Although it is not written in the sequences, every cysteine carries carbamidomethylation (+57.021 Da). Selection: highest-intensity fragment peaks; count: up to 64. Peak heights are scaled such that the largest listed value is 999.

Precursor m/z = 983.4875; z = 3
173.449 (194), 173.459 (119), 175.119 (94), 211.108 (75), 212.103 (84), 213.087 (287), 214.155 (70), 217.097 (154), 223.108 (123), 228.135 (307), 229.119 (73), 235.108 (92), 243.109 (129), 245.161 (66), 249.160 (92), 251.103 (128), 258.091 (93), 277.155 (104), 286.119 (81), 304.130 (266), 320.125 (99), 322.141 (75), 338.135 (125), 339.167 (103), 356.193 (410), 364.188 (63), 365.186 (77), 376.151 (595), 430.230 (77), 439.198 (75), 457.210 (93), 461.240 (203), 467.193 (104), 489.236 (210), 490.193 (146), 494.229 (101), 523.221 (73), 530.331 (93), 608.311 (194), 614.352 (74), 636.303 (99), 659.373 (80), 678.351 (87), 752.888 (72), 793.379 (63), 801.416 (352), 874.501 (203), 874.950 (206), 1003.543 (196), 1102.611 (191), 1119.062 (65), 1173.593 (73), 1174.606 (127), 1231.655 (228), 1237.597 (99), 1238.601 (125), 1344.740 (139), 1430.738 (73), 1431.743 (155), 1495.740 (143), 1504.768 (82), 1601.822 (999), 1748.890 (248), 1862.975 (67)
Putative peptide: FSSYLNPDYIFPCLEVESKEEIIR (confident, 99%)
Calculated monoisotopic mass: 2947.4314 Da
Error: +3.2 ppm
Intensity explained: 65%
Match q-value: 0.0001
From protein: CBS domain protein (HMPREF0397_1783, D5REZ8)
Organism: Fusobacterium nucleatum
Neutral mass: 2947.441 Da
Peaks accounted for: {"175.119": "y1", "211.108": "int. EV-H2O", "212.103": "int. NP", "213.087": "int. PD", "217.097": "b2-H2O", "223.108": "int. SY-CO", "229.119": "int. EV", "235.108": "b2", "249.160": "int. YL-CO", "251.103": "int. SY", "258.091": "int. PC", "277.155": "int. YL", "304.130": "b3-H2O", "320.125": "int. SSY-H2O", "322.141": "b3", "338.135": "int. SSY", "364.188": "int. SYL", "376.151": "int. PDY", "467.193": "b4-H2O", "489.236": "int. PDYI", "490.193": "int. NPDY", "530.331": "y4", "636.303": "int. PDYIF", "659.373": "y5", "752.888": "y12++", "801.416": "y13++", "874.501": "y7", "874.950": "y14++", "1003.543": "y8", "1102.611": "y9", "1119.062": "y18++", "1231.655": "y10", "1344.740": "y11", "1504.768": "y12", "1601.822": "y13", "1748.890": "y14"}
Likely co-fragmented peptide: LNQIGSLTETLDAIEM[Oxidation]AK [z=2] - b2 228.135, b3 356.193, y3 365.186, y4 494.229, y6 678.351, y7 793.379, y11 1237.597

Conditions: The specimen is from Fusobacterium nucleatum subsp. nucleatum ATCC 23726. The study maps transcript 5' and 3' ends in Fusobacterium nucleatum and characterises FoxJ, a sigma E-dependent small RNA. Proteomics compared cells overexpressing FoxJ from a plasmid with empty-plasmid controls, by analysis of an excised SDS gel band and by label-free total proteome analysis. Sample conditions: strain: ATCC 23726; material: cells; genome: NZ_CP028109.1. Enzyme used for proteolysis: trypsin. Instrument: Orbitrap Fusion, HCD.